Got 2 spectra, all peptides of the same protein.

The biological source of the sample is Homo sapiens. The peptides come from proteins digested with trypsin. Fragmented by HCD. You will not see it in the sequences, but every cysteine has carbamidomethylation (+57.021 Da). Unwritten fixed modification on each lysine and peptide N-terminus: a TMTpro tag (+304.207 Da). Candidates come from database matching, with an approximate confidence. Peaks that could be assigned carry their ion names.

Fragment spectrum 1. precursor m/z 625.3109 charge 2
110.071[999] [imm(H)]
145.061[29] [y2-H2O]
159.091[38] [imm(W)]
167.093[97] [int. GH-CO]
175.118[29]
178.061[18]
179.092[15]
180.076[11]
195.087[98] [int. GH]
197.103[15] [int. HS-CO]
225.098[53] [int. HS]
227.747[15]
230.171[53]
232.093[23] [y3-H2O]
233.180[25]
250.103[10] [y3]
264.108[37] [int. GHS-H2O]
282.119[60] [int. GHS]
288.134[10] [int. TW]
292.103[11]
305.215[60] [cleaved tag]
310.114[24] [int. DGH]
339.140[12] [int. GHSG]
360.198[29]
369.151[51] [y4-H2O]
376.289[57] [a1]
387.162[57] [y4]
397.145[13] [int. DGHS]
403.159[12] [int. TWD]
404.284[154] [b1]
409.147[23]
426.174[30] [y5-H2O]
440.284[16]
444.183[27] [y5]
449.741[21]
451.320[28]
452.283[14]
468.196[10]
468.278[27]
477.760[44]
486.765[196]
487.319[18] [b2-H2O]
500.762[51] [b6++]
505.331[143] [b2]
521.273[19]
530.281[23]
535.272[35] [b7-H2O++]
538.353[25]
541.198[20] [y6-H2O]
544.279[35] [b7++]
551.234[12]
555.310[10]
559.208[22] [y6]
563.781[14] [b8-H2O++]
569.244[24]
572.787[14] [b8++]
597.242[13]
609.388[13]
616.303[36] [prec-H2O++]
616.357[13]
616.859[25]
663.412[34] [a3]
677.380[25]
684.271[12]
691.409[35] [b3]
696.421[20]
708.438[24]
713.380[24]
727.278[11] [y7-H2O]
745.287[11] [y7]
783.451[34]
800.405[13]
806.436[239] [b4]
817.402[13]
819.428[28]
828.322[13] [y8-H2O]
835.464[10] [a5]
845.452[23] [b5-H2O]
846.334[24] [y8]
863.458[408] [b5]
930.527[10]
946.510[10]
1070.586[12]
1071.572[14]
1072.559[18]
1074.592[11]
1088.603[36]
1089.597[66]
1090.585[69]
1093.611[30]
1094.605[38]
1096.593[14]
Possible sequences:
- VTWDGHSGS [99%]

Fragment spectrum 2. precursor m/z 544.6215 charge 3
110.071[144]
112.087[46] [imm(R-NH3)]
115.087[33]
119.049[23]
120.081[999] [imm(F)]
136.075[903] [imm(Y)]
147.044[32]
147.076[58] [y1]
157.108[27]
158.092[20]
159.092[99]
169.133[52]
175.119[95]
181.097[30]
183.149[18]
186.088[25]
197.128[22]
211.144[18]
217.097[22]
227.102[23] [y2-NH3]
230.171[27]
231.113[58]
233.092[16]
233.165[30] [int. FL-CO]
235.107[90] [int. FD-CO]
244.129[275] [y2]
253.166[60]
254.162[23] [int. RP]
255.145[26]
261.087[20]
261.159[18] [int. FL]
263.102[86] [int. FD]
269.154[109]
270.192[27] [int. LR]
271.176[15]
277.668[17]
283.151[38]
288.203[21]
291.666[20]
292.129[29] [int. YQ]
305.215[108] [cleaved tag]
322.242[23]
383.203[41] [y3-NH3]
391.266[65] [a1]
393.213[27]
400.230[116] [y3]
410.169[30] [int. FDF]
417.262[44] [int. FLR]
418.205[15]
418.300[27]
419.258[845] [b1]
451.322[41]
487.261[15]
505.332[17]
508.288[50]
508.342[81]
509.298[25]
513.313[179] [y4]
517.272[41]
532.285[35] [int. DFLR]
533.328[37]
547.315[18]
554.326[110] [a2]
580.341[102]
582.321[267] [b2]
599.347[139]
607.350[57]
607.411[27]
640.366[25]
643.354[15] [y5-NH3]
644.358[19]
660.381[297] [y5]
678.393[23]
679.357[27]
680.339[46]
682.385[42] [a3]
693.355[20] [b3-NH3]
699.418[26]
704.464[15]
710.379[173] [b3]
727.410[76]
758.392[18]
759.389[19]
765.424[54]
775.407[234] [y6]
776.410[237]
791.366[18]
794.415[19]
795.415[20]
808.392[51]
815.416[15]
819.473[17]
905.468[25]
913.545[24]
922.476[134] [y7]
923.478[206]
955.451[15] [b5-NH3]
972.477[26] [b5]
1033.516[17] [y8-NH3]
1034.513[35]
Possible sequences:
- NYQFDFLRPQ [99%]

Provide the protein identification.
Splicing factor 3A subunit 1 (SF3A1, Q15459).

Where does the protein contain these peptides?
NYQFDFLRPQ (192-201), VTWDGHSGS (500-508).

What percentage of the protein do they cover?
19 of 793 residues, which is 2%.